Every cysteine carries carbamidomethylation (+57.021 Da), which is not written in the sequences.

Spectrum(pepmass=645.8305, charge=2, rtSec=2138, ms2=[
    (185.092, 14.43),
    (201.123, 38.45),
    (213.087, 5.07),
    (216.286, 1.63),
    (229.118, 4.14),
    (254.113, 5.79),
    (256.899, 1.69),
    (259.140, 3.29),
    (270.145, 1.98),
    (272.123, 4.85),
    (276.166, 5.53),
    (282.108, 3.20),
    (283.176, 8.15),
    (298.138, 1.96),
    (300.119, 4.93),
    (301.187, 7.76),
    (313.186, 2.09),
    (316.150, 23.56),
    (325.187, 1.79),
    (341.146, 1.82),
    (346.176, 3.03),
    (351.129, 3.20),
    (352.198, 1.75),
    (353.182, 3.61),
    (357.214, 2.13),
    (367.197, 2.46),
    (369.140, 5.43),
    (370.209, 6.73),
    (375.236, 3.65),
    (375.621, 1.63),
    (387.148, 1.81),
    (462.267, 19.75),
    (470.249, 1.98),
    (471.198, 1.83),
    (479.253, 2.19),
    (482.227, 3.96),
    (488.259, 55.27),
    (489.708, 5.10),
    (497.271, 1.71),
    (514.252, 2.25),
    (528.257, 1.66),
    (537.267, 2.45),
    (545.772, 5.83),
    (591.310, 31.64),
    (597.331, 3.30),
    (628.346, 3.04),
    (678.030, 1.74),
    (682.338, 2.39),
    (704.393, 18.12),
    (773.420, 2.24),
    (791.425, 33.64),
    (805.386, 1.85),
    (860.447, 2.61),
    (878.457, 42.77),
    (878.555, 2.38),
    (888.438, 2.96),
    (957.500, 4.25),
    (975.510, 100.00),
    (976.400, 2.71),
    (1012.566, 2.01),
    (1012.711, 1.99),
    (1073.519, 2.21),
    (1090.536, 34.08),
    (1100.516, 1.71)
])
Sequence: SLDPSSIESVTR
Certainty: 0.99
Mods: none
Chemical formula: C53H91N15O22
Precursor mass error: +0.1 ppm
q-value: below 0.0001
Protein match: Fe2OG dioxygenase domain-containing protein (CTHT_0047190, G0S9U3)
Location: 506-517
Taxon: Chaetomium thermophilum
Observed mass: 1289.646 Da
Identified fragments:
ion	m/z
internal PS	185.092
b2+	201.123
internal DP	213.087
internal LD	229.118
internal PSS-H2O	254.113
y2-NH3+	259.140
internal PSS	272.123
y2+	276.166
internal DPS-H2O	282.108
b3-H2O+	298.138
internal DPS	300.119
b3+	316.150
y3+	375.236
internal DPSS	387.148
y4+	462.267
y9-H2O++	479.253
b5-H2O+	482.227
y9++	488.259
internal PSSIE	514.252
y10++	545.772
y5+	591.310
b7-H2O+	682.338
y6+	704.393
y7-H2O+	773.420
y7+	791.425
y8-H2O+	860.447
y8+	878.457
y9-H2O+	957.500
y9+	975.510
y10-NH3+	1073.519
y10+	1090.536

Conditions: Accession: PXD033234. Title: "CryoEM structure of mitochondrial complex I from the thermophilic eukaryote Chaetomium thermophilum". The sample is from Thermochaetoides thermophila. The sample: material: purified mitochondrial complex I. Digestion: trypsin. Acquired on Orbitrap Fusion Lumos with HCD.